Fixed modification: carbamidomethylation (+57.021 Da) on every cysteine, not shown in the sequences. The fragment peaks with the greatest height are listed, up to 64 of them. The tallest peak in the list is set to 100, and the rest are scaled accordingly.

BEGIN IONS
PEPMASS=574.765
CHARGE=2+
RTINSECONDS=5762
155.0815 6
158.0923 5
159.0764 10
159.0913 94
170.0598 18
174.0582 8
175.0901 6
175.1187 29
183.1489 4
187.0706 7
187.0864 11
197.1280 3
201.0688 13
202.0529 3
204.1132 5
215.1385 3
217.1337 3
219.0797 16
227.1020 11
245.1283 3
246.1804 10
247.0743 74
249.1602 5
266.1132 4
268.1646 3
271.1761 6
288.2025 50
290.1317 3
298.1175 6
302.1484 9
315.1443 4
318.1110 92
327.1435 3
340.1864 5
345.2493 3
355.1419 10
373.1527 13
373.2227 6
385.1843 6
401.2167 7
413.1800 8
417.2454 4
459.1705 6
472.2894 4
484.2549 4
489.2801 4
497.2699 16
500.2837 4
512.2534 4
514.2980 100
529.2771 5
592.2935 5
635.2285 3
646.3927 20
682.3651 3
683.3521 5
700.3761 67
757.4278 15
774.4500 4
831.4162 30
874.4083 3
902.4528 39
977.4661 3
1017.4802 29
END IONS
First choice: MDAMWPEIR (0.99)
Modified residues: none
Protein: Protein translocase subunit SecD (secD, Q5LR11)
Location: 93-101
Taxon: Ruegeria pomeroyi
Measured neutral mass: 1147.515 Da
Fragment assignments:
y1 175.1187
y2 288.2025
y3 417.2454
y4 514.2980
y5 700.3761
y6 831.4162
y7 902.4528
y8 1017.4802
b2 247.0743
b3 318.1110
b5 635.2285
y1-NH3 158.0923
y2-NH3 271.1761
y4-NH3 497.2699
y5-H2O 682.3651
y5-NH3 683.3521
a2 219.0797
int. PE 227.1020
int. PEI 340.1864
int. WPE 413.1800
imm. W 159.0913
Probably mixed in: DAWQGPFVVK [z=2] - b2 187.0706, y2 246.1804, y3 345.2493, b3 373.1527, y6 646.3927, y7 774.4500

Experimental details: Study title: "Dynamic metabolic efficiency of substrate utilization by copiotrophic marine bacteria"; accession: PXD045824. Species in the dataset: Alteromonas macleodii and Ruegeria pomeroyi DSS-3. Sample conditions: strain: DSS-3; material: cells; medium: acetate. Enzyme: trypsin. The peptides were measured on Orbitrap Fusion.